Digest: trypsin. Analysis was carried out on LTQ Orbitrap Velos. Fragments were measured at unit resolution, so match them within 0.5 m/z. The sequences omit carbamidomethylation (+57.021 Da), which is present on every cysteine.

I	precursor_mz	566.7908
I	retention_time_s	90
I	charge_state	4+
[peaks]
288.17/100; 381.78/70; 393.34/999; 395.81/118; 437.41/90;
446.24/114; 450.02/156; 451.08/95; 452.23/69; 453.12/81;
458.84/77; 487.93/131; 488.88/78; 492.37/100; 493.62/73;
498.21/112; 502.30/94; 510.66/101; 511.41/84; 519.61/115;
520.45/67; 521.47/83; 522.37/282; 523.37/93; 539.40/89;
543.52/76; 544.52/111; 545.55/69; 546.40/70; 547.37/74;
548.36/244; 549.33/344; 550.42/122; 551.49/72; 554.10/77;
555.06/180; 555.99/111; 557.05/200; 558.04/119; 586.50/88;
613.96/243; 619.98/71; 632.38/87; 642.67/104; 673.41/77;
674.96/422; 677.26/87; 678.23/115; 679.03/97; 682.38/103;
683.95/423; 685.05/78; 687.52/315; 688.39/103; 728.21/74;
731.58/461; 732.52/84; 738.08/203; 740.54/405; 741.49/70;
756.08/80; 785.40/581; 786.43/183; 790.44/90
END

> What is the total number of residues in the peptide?
The peptide is 19 residues long.

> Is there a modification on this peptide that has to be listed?
No modification to report.

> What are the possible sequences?
* IREDYLTFAEQLPGDLDIR: very strong, 99%

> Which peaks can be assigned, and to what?
288.17 y2, 393.34 y7(2+), 395.81 b6(2+), 446.24 b7(2+), 613.96 y11(2+), 619.98 b10(2+), 674.96 b11-H2O(2+), 677.26 b5, 683.95 b11(2+), 687.52 y12(2+), 731.58 b12-H2O(2+), 738.08 y13(2+), 740.54 b12(2+), 785.40 y7, 786.43 y7 13C, 790.44 b6

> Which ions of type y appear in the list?
y2, y7, y11, y12 and y13.

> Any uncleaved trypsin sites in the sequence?
1 skipped, after R2.

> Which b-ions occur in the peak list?
b5, b6, b7, b10, b11 and b12.

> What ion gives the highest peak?
That peak, m/z 393.34, is y7(2+): the last 7 residues (PGDLDIR), charge 2+.